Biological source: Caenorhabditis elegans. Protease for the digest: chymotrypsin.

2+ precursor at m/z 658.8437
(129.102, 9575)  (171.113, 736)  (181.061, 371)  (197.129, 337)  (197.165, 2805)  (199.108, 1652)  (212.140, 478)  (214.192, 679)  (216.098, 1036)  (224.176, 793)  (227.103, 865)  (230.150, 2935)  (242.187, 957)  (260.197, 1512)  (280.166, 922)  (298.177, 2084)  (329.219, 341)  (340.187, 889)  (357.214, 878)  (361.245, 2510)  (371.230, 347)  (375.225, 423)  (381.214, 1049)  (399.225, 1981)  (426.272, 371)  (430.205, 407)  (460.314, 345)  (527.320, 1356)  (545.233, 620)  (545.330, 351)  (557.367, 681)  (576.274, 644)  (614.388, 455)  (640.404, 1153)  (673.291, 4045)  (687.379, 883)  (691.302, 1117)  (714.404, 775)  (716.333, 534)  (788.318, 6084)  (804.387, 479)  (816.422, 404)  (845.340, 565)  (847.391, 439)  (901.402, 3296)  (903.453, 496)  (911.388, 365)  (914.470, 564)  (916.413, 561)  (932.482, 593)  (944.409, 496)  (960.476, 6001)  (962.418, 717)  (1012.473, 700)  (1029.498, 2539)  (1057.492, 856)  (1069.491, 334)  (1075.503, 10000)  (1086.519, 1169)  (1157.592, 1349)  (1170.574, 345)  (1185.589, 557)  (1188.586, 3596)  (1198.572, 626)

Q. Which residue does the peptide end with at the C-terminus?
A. Residue: leucine or isoleucine (L/I).

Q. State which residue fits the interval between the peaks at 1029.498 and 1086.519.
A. The gap equals 57.021 and corresponds to glycine (G), which has a residue mass of 57.021.

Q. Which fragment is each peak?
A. 214.192 [a2], 224.176 [b2-18], 242.187 [b2], 329.219 [a3], 340.187 [b3-17], 357.214 [b3], 687.379 [y6], 816.422 [y7], 903.453 [y8], 914.470 [b8], 960.476 [y9], 1012.473 [b9-17], 1029.498 [b9], 1057.492 [y10-18], 1069.491 [b10-17], 1075.503 [y10], 1086.519 [b10], 1157.592 [a11], 1170.574 [y11-18], 1185.589 [b11], 1188.586 [y11]

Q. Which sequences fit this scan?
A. KIDGSEQRDGVL (99%)

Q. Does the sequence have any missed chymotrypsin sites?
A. There are none.

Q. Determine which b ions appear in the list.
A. b2, b3, b8, b9, b10 and b11.